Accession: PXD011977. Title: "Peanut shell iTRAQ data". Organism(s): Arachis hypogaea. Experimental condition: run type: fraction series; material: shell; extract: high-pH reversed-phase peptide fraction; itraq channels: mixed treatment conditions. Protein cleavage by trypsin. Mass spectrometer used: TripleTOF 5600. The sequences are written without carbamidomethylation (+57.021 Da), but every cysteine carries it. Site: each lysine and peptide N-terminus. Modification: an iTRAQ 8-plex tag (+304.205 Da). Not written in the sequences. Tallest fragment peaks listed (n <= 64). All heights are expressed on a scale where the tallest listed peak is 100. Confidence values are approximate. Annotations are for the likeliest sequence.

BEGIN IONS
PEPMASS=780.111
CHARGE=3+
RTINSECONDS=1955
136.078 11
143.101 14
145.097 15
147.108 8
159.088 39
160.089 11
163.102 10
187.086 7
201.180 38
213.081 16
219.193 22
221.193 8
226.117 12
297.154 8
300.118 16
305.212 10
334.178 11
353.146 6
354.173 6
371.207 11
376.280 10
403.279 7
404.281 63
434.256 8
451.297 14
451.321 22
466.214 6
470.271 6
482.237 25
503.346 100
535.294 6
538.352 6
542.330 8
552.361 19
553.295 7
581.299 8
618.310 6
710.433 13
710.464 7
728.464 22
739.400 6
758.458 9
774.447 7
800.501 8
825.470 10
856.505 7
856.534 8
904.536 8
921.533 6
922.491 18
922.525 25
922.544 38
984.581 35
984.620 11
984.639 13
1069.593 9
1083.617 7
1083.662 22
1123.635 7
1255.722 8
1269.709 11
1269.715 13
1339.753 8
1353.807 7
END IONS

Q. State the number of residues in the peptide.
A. Length: 16 residues.

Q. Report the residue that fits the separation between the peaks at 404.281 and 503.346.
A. Here the gap is 99.065, a match for valine (V) with its residue mass of 99.068.

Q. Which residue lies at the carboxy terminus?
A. Lysine [K].

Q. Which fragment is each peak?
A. 451.321 y1; 552.361 y2; 710.433 y4; 825.470 y5; 922.525 y6; 1069.593 y7; 535.294 y7^2+; 404.281 b1; 503.346 b2; 728.464 b4; 856.505 b6; 984.581 b7; 1083.662 b8; 1269.715 b9; 710.464 b4-H2O; 376.280 a1; 226.117 internal PQ; 297.154 internal PQA; 300.118 internal PDS; 482.237 internal PQAGQ; 305.212 whole tag

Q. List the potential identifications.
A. VVPQAGQVWFPDSATK
Confidence: 0.99

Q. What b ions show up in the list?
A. b1, b2, b4, b6, b7, b8 and b9.

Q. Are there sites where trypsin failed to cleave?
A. No, none.

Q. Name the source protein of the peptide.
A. Uncharacterized protein (Ahy_A07g033568, A0A445C9V3), residues 1932 to 1947 (other genes whose proteins hold it: 6).

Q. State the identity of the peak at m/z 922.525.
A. m/z 922.525, ion y6, the last 6 residues (PDSATK), charge 1+.